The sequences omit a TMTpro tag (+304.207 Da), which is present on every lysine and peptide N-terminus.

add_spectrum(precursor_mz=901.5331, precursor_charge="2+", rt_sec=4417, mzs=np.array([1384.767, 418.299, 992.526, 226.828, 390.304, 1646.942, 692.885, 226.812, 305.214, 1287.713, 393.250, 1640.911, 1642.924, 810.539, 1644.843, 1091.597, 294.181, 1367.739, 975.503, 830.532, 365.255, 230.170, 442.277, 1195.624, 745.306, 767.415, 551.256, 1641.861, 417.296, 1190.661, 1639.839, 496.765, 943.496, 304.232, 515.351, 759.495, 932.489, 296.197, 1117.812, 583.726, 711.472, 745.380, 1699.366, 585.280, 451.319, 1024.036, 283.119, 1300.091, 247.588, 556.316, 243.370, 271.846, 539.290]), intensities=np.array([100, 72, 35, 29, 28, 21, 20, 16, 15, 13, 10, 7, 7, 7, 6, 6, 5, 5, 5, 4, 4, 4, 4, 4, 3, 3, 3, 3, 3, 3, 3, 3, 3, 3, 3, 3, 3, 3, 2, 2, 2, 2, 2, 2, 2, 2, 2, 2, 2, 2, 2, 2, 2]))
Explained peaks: {"294.181": "int(PPV)", "296.197": "int(PVV)", "305.214": "whole tag", "390.304": "a1", "393.250": "int(PPVV)", "418.299": "b1", "442.277": "y4", "496.765": "y10 2+", "515.351": "b2", "539.290": "y5-NH3", "551.256": "int(PAGPNN)", "556.316": "y5", "692.885": "y14 2+", "711.472": "b4", "767.415": "y7", "810.539": "b5", "975.503": "y10-NH3", "992.526": "y10", "1091.597": "y11", "1190.661": "y12", "1287.713": "y13", "1367.739": "y14-NH3", "1384.767": "y14"}
Possible identities: {"LPPVVPAGPNNPLGR": "99%"}
Mods: only the fixed ones; Chemical formula: C76[13C]7H137N21[15N]2O21; Precursor mass error: -1.0 ppm; Backbone bonds with an ion: 8 of 14; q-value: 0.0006; Observed mass: 1801.052 Da; Order not fixed by the main ion series: P6-G8, P9-N10, P12-R15

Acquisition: Digestion of the proteins employed trypsin. Tandem mass spectra were obtained on Orbitrap Fusion Lumos.